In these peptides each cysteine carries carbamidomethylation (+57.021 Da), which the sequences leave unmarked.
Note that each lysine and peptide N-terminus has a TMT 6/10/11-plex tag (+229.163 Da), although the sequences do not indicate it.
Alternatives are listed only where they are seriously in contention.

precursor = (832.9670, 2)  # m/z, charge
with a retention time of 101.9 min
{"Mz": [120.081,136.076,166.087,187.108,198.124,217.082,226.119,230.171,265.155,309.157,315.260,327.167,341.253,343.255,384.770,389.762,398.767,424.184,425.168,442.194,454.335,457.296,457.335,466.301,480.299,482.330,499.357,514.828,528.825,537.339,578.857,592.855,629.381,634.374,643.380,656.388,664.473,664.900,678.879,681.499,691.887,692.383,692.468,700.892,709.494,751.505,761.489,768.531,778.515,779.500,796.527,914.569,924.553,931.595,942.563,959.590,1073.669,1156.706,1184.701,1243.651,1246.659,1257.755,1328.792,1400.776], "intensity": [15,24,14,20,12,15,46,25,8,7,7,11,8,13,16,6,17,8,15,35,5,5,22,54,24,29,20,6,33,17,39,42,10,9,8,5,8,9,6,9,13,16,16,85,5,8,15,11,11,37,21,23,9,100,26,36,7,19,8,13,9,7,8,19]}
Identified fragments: 166.087 y1 | 265.155 y2 | 343.255 b1 | 499.357 b2 | 709.494 b4 | 796.527 b5 | 959.590 b6 | 480.299 b6 2+ | 528.825 b7 2+ | 1184.701 b8 | 592.855 b8 2+ | 643.380 b9 2+ | 1400.776 b10 | 700.892 b10 2+ | 482.330 b2-NH3 | 692.468 b4-NH3 | 778.515 b5-H2O | 779.500 b5-NH3 | 942.563 b6-NH3 | 634.374 b9-H2O 2+ | 691.887 b10-H2O 2+ | 692.383 b10-NH3 2+ | 315.260 a1 | 681.499 a4 | 768.531 a5 | 931.595 a6 | 1156.706 a8 | 198.124 int. PQ-CO | 217.082 int. TD | 226.119 int. PQ | 309.157 int. PQT-H2O | 327.167 int. PQT | 442.194 int. PQTD | 120.081 F immonium | 136.076 Y immonium | 230.171 cleaved tag
Peptide call: LRPLSYPQTDVF 99%
Modifications: only the fixed ones | Calculated monoisotopic mass: 1663.9136 Da | Explained intensity: 69% | Termini: one end was not made by the enzyme | Order not fixed by the main ion series: P3-L4

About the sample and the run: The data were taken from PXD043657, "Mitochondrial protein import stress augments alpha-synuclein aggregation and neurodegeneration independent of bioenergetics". The sample was prepared from Mus musculus. Sample details: material: spinal cord, Triton X-100 insoluble fraction; extract: 0.5% Triton X-100 insoluble fraction. The enzyme used for digestion was trypsin. The mass spectrometer was Orbitrap Fusion Lumos.